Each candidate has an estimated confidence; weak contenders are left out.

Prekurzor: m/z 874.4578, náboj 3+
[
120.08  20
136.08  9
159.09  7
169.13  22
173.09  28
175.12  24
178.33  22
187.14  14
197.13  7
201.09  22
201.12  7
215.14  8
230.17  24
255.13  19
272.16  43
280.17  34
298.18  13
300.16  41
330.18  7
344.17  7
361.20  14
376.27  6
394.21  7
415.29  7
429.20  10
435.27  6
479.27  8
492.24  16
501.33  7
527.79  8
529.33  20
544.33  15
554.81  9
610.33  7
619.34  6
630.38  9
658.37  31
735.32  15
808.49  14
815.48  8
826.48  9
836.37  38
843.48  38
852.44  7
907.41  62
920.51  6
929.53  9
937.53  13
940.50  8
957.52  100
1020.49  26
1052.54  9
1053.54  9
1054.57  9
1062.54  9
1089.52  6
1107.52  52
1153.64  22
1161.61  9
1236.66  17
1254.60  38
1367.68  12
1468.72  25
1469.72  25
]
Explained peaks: 120.08 immonium F, 159.09 immonium W, 169.13 internal PV-CO, 173.09 internal AT, 175.12 y1, 187.14 internal TI-CO, 197.13 internal PV, 201.12 internal VT, 215.14 internal TI, 230.17 tag ion, 272.16 internal SLA, 280.17 internal PVT-H2O, 298.18 internal PVT, 344.17 y2-NH3, 361.20 y2, 479.27 b6++, 492.24 y3, 527.79 b7++, 735.32 y5, 815.48 a5, 836.37 y6, 843.48 b5, 907.41 y7, 929.53 a6, 940.50 b6-NH3, 957.52 b6, 1020.49 y8, 1054.57 b7, 1089.52 y9-H2O, 1107.52 y9, 1153.64 b8, 1367.68 y11, 1468.72 y12, 1469.72 y12 M+1
Leading candidate: (+229.16)-QVEGK(+72.02)NPVTIFSLATNEMWR (0.75); or another sequence or form (0.25)
Precursor neutral mass: 2620.352 Da

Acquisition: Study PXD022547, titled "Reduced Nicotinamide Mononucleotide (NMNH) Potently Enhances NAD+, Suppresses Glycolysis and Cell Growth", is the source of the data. Source organism: Homo sapiens. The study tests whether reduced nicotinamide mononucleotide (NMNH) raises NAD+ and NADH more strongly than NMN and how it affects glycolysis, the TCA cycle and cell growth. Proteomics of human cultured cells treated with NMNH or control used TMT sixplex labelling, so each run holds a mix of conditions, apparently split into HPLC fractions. Recorded for this sample: material: cultured cells. The proteins had been digested by trypsin. Acquired on Orbitrap Fusion Lumos with HCD.